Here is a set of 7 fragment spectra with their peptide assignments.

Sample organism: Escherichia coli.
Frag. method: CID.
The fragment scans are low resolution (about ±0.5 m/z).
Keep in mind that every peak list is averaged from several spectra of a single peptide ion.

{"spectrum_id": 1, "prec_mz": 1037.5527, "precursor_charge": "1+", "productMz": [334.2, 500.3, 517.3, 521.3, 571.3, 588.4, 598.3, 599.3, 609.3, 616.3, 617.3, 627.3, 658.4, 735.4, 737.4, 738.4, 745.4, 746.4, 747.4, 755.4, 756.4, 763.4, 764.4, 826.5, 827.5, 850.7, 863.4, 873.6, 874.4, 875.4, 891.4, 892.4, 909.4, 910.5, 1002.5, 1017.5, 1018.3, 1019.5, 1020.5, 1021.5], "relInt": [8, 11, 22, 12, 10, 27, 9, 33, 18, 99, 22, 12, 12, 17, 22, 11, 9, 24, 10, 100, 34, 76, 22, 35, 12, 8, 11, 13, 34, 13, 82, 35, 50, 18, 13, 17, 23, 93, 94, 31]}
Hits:
1. PNAPHVFQK (0.99)
PTMs: none
Fragment annotation:
| m/z | ion |
|---|---|
| 755.4 | y6 |
| 616.3 | b6 |
| 1020.5 | precursor-NH3 |
| 1019.5 | precursor-H2O |
| 891.4 | b8 |
| 763.4 | b7 |
| 892.4 | b8 iso1 |
| 826.5 | y7 |
| 756.4 | y6 iso1 |
| 874.4 | b8-NH3 |
| 599.3 | b6-NH3 |
| 588.4 | a6 |
| 617.3 | b6 iso1 |
| 764.4 | b7 iso1 |
| 517.3 | b5 |
| 735.4 | a7 |
| 875.4 | b8-NH3 iso1 |
| 658.4 | y5 |
| 827.5 | y7 iso1 |
| 521.3 | y4 |
| 863.4 | a8 |
| 745.4 | b7-H2O |
| 598.3 | b6-H2O |

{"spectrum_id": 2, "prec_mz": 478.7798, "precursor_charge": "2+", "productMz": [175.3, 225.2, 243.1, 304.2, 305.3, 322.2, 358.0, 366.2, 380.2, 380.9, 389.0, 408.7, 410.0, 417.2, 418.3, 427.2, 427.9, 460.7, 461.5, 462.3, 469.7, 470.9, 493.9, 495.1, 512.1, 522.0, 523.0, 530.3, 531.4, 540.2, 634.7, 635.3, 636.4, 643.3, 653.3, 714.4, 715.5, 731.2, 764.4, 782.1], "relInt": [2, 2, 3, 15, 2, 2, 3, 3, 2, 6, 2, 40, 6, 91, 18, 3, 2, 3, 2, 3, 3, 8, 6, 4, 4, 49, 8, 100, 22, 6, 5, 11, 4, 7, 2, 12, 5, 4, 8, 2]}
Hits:
1. QNALLLER (0.99)
PTMs: none
Fragment annotation:
| m/z | ion |
|---|---|
| 530.3 | y4 |
| 417.2 | y3 |
| 531.4 | y4 iso1 |
| 418.3 | y3 iso1 |
| 304.2 | y2 |
| 714.4 | y6 |
| 635.3 | b6-H2O |
| 764.4 | b7-H2O |
| 643.3 | y5 |
| 540.2 | b5 |
| 715.5 | y6 iso1 |
| 243.1 | b2 |
| 469.7 | precursor-H2O^2 |
| 427.2 | b4 |
| 225.2 | b2-H2O |
| 322.2 | y5^2 |
| 653.3 | b6 |

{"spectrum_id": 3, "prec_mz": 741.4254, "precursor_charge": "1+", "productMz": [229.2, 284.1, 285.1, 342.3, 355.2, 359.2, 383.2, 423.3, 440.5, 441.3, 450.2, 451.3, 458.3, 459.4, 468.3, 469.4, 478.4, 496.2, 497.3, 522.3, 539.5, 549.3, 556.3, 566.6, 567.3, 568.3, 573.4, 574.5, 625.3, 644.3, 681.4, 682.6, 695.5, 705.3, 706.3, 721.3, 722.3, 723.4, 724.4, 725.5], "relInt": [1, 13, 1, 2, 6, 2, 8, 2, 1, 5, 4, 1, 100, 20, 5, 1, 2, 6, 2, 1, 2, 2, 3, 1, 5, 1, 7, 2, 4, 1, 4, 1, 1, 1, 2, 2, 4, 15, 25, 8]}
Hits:
1. PADVLAR (0.99)
PTMs: none
Fragment annotation:
| m/z | ion |
|---|---|
| 458.3 | y4 |
| 724.4 | precursor-NH3 |
| 459.4 | y4 iso1 |
| 723.4 | precursor-H2O |
| 284.1 | b3 |
| 383.2 | b4 |

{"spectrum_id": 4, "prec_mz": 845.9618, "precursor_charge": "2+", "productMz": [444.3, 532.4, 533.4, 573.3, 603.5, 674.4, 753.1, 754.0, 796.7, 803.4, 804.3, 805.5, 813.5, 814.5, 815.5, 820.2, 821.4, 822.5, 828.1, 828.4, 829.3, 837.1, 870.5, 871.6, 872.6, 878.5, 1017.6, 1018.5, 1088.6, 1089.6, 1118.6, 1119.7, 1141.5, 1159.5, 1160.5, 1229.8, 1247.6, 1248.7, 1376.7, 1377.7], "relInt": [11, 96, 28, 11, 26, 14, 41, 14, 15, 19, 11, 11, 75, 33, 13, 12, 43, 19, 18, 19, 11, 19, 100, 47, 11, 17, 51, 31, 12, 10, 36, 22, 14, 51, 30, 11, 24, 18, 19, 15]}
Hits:
1. VSKEETFGPLAPLFR (0.99)
PTMs: none
Fragment annotation:
| m/z | ion |
|---|---|
| 870.5 | y8 |
| 532.4 | y4 |
| 813.5 | y7 |
| 1017.6 | y9 |
| 1159.5 | b11 |
| 871.6 | y8 iso1 |
| 821.4 | b7 |
| 753.1 | y13^2 |
| 1118.6 | y10 |
| 814.5 | y7 iso1 |
| 1018.5 | y9 iso1 |
| 1160.5 | b11 iso1 |
| 533.4 | y4 iso1 |
| 603.5 | y5 |
| 1247.6 | y11 |
| 1119.7 | y10 iso1 |
| 822.5 | b7 iso1 |
| 1376.7 | y12 |
| 803.4 | b7-H2O |
| 837.1 | precursor-H2O^2 |
| 1248.7 | y11 iso1 |
| 878.5 | b8 |
| 796.7 | y14^2 |
| 1377.7 | y12 iso1 |
| 674.4 | b6 |
| 1141.5 | b11-H2O |
| 1088.6 | b10 |
| 444.3 | b4 |
| 804.3 | b7-H2O iso1 |
| 573.3 | b5 |
| 1089.6 | b10 iso1 |

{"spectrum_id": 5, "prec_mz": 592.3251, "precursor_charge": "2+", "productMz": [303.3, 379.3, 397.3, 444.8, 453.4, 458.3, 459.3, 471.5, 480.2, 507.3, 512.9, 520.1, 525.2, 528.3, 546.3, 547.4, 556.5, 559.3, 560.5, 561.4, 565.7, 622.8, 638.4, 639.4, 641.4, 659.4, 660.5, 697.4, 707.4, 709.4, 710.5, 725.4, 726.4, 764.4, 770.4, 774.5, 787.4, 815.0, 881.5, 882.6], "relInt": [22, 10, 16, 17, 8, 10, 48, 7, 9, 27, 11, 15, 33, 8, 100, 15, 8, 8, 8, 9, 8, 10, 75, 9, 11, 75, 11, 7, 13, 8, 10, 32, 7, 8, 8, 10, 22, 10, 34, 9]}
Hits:
1. Q[Gln->pyro-Glu]LATQLSGVQR (0.99)
PTMs: cyclisation to pyroglutamate on Q1
Fragment annotation:
| m/z | ion |
|---|---|
| 546.3 | y5 |
| 638.4 | b6 |
| 659.4 | y6 |
| 459.3 | y4 |
| 881.5 | b9 |
| 525.2 | b5 |
| 725.4 | b7 |
| 507.3 | b5-H2O |
| 787.4 | y7 |
| 303.3 | y2 |
| 444.8 | y8^2 |
| 397.3 | b4 |
| 547.4 | y5 iso1 |
| 707.4 | b7-H2O |
| 641.4 | y6-H2O |
| 660.5 | y6 iso1 |
| 379.3 | b4-H2O |
| 480.2 | y9^2 |
| 639.4 | b6 iso1 |
| 882.6 | b9 iso1 |
| 764.4 | b8-H2O |
| 528.3 | y5-H2O |
| 770.4 | y7-NH3 |
| 726.4 | b7 iso1 |
| 471.5 | y9-H2O^2 |
| 697.4 | a7 |

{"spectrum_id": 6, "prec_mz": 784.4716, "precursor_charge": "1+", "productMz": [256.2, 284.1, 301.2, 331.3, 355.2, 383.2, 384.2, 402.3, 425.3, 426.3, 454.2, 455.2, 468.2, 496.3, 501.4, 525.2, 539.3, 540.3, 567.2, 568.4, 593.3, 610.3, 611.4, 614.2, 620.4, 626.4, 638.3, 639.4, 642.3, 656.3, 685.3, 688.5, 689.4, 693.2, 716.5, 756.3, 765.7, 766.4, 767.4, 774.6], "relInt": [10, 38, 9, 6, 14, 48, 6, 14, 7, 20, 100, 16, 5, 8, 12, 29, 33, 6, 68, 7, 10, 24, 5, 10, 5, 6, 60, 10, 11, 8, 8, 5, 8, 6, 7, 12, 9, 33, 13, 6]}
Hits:
1. PWVAIAK (0.99)
PTMs: none
Fragment annotation:
| m/z | ion |
|---|---|
| 454.2 | b4 |
| 567.2 | b5 |
| 638.3 | b6 |
| 383.2 | b3 |
| 284.1 | b2 |
| 766.4 | precursor-H2O |
| 539.3 | a5 |
| 610.3 | a6 |
| 426.3 | a4 |
| 455.2 | b4 iso1 |
| 402.3 | y4 |
| 355.2 | a3 |
| 501.4 | y5 |
| 256.2 | a2 |
| 639.4 | b6 iso1 |
| 384.2 | b3 iso1 |
| 620.4 | b6-H2O |

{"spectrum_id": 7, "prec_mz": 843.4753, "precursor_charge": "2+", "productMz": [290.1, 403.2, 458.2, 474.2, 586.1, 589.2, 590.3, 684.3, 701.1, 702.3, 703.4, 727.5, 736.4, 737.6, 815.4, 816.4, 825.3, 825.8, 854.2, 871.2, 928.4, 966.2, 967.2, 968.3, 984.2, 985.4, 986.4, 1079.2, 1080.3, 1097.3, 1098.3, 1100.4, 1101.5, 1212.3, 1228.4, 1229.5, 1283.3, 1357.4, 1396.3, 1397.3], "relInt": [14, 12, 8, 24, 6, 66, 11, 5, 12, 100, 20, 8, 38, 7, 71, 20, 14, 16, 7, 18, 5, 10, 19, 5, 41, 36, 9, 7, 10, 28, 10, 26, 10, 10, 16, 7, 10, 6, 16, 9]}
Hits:
1. QTLLGAADTLIDLVSR (0.90)
PTMs: none
Fragment annotation:
| m/z | ion |
|---|---|
| 702.3 | y6 |
| 815.4 | y7 |
| 589.2 | y5 |
| 984.2 | b10 |
| 1097.3 | b11 |
| 474.2 | y4 |
| 703.4 | y6 iso1 |
| 816.4 | y7 iso1 |
| 967.2 | b10-NH3 |
| 871.2 | b9 |
| 590.3 | y5 iso1 |
| 1212.3 | b12 |
| 1080.3 | b11-NH3 |
| 1098.3 | b11 iso1 |
| 966.2 | b10-H2O |
| 1079.2 | b11-H2O |
| 854.2 | b9-NH3 |
| 968.3 | b10-NH3 iso1 |
| 684.3 | y6-H2O |